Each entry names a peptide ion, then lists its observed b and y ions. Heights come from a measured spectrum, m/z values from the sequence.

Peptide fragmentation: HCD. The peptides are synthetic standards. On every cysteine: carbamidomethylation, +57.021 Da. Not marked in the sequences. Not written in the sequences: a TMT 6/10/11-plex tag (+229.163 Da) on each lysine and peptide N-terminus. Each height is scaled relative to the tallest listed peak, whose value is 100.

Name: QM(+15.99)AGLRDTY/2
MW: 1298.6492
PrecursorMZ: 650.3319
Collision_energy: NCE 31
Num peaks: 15
182.081 26 y1
283.129 19 y2
358.229 63 b1
398.156 6 y3
451.758 22 b6²⁺
505.264 17 b2
509.271 65 b7²⁺
554.257 11 y4
559.795 22 b8²⁺
576.301 100 b3
633.323 27 b4
724.362 28 y6
746.407 33 b5
795.400 39 y7
942.435 19 y8

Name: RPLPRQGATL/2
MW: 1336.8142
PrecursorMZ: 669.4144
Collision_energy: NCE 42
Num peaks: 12
132.102 4 y1
233.150 11 y2
386.271 51 b1
425.285 14 b5²⁺
517.825 4 b7²⁺
553.343 5 b8²⁺
596.408 6 b3
603.867 9 b9²⁺
693.461 3 b4
742.421 15 y7
855.505 4 y8
952.557 100 y9

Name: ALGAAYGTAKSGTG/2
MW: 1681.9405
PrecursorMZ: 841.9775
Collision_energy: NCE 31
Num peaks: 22
301.207 100 b1
414.291 74 b2
471.313 42 b3
542.350 61 b4
613.387 67 b5
678.398 23 y5
681.911 66 b10²⁺
691.878 2 y13²⁺
725.427 33 b11²⁺
749.435 25 y6
753.938 18 b12²⁺
776.450 37 b6
804.461 31 b13²⁺
850.483 14 y7
907.505 53 y8
934.520 12 b8
1005.557 8 b9
1070.568 37 y9
1141.605 28 y10
1212.642 10 y11
1269.664 35 y12
1382.748 22 y13

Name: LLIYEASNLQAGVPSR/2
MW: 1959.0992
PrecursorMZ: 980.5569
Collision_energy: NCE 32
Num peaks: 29
175.119 10 y1
262.151 2 y2
343.254 84 b1
359.204 47 y3
456.338 100 b2
458.272 4 y4
515.294 11 y5
569.422 83 b3
586.331 14 y6
714.389 10 y7
732.486 28 b4
827.473 9 y8
861.528 36 b5
932.565 20 b6
941.516 9 y9
1019.597 10 b7
1028.548 23 y10
1099.585 40 y11
1133.640 10 b8
1228.628 32 y12
1246.724 12 b9
1374.783 8 b10
1391.691 76 y13
1445.820 6 b11
1502.842 8 b12
1504.775 41 y14
1601.910 16 b13
1617.859 41 y15
1785.995 2 b15

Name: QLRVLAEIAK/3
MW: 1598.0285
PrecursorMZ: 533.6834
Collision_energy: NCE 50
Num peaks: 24
314.211 37 b3²⁺
358.229 100 b1
363.745 5 b4²⁺
376.276 52 y1
420.287 9 b5²⁺
447.313 65 y2
455.805 8 b6²⁺
471.313 47 b2
520.327 25 b7²⁺
560.397 19 y3
576.869 4 b8²⁺
612.387 5 b9²⁺
621.411 1 y9²⁺
627.414 8 b3
689.440 9 y4
726.482 5 b4
760.477 9 y5
839.566 5 b5
873.561 4 y6
910.604 7 b6
972.629 3 y7
1039.646 24 b7
1152.730 3 b8
1241.814 4 y9

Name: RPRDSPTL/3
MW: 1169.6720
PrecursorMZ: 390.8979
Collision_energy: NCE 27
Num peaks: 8
132.102 40 y1
193.639 7 b1²⁺
233.150 7 y2
330.202 13 y3
377.730 100 b4²⁺
417.234 40 y4
421.246 20 b5²⁺
520.296 47 b7²⁺

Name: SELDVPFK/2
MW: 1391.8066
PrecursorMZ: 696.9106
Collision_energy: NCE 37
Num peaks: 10
317.202 9 b1
376.276 1 y1
446.245 23 b2
559.329 10 b3
620.397 8 y3
674.356 100 b4
719.465 92 y4
834.492 5 y5
947.576 3 y6
1076.619 2 y7